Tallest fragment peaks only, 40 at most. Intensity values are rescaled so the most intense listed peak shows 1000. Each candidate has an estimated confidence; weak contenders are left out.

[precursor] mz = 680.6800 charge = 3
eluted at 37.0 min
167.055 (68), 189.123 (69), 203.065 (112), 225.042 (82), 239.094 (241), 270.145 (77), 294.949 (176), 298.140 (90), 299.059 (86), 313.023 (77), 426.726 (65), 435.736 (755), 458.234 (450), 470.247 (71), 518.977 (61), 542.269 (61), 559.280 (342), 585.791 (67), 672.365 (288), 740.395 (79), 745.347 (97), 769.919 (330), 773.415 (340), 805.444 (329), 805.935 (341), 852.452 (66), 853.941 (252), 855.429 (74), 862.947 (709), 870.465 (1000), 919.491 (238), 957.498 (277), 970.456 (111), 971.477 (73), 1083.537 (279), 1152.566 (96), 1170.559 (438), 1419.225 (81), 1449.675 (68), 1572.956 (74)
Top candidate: N(+0.98)SLDASRPAGLSPTLTPGER
Confidence: 99%
Next best: nothing close
Calculated mass: 2039.0283 Da | Intensity explained: 80% | Residues whose order the peaks leave open: N1-S2, S6-R7, P8-G10, P17-R20
What each peak is:
  458.234 y4
  559.280 y5
  672.365 y6
  773.415 y7
  870.465 y8
  435.736 y8++
  957.498 y9
  769.919 y15++
  805.444 y16++
  862.947 y17++
  919.491 y18++
  203.065 b2
  745.347 b7
  970.456 b10
  1083.537 b11
  542.269 b11++
  1170.559 b12
  585.791 b12++
  852.452 y8-H2O
  426.726 y8-H2O++
  470.247 y9-H2O++
  853.941 y17-H2O++
  298.140 b3-H2O
  1152.566 b12-H2O

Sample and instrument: The sample comes from Homo sapiens. Peptides were produced with trypsin as the protease. Tandem mass spectra were obtained by HCD.